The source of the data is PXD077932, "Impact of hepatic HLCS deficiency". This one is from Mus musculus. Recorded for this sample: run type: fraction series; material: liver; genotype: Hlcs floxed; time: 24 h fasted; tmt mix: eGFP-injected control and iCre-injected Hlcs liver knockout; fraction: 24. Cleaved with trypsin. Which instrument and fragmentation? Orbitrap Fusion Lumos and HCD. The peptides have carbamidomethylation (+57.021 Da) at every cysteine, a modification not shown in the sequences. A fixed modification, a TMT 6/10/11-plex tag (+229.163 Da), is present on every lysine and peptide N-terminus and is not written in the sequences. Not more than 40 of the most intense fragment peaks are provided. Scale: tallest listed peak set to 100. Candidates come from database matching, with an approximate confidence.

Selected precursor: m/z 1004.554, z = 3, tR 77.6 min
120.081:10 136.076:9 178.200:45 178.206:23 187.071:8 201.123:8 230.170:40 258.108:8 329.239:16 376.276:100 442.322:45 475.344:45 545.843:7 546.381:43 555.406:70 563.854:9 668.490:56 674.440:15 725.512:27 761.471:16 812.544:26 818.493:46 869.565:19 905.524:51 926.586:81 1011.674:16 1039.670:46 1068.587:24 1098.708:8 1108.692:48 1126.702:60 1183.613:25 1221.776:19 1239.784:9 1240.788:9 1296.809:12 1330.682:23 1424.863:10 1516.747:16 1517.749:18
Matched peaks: 376.276 -> y1; 475.344 -> y2; 546.381 -> y3; 674.440 -> y4; 761.471 -> y5; 818.493 -> y6; 905.524 -> y7; 1068.587 -> y8; 1183.613 -> y9; 1330.682 -> y10; 1516.747 -> y12; 329.239 -> b1; 442.322 -> b2; 555.406 -> b3; 668.490 -> b4; 725.512 -> b5; 812.544 -> b6; 869.565 -> b7; 926.586 -> b8; 1039.670 -> b9; 1126.702 -> b10; 1239.784 -> b11; 1296.809 -> b12; 1424.863 -> b13; 1108.692 -> b10-H2O; 1221.776 -> b11-H2O; 1011.674 -> a9; 1098.708 -> a10; 187.071 -> internal GE; 201.123 -> internal LS; 258.108 -> internal AGE; 120.081 -> imm. F; 136.076 -> imm. Y; 230.170 -> cleaved tag; 1240.788 -> b11 M+1; 1517.749 -> y12 M+1
Peptide: VLILGSGGLSIGQAGEFDYSGSQAVK
ID confidence: very high
PTMs: only the fixed ones
Formula: C129[13C]8H221N31[15N]2O42
Calculated monoisotopic mass: 3010.6381 Da
Explained intensity: 93%
Bonds covered: 24 of 25
Protein's organism: Mus musculus
Precursor neutral mass: 3010.640 Da